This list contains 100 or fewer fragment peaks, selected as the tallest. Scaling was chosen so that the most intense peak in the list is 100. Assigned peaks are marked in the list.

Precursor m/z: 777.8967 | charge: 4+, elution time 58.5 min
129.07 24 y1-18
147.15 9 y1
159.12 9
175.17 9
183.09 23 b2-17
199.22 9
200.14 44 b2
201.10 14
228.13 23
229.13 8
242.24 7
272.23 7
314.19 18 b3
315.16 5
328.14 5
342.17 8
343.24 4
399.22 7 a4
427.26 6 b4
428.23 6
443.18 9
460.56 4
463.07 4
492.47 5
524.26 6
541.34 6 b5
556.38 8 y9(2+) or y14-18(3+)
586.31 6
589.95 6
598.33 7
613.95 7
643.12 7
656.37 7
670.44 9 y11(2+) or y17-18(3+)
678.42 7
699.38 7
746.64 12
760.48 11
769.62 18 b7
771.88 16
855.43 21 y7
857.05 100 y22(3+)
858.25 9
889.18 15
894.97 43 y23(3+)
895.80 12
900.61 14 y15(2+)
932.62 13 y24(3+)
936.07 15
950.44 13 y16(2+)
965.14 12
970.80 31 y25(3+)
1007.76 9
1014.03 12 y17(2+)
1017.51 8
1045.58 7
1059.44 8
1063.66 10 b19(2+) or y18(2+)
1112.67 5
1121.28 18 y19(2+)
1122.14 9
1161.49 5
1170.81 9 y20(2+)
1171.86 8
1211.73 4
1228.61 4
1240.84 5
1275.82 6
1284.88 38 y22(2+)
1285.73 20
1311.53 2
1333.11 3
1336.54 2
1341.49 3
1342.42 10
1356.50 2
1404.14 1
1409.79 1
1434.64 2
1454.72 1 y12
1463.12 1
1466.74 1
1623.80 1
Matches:
  AQNLNPMVDVKVDTEDVEKKPESFFTK (0.99)
PTMs: none
Elemental formula: C137H218N34O46S
Calculated monoisotopic mass: 3107.5485 Da
Error: +2.9 ppm
Share of listed intensity explained: 54%
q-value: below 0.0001
Species: Mus musculus
Precursor neutral mass: 3107.558 Da
Order not fixed by the main ion series: A1-Q2, P6-M7, D9-V10, D13-E15, D16-K20, P21-T26

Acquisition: The protease used was trypsin. Spectra from Orbitrap Fusion, fragmentation method HCD. Fragment m/z values are accurate only to about 0.5.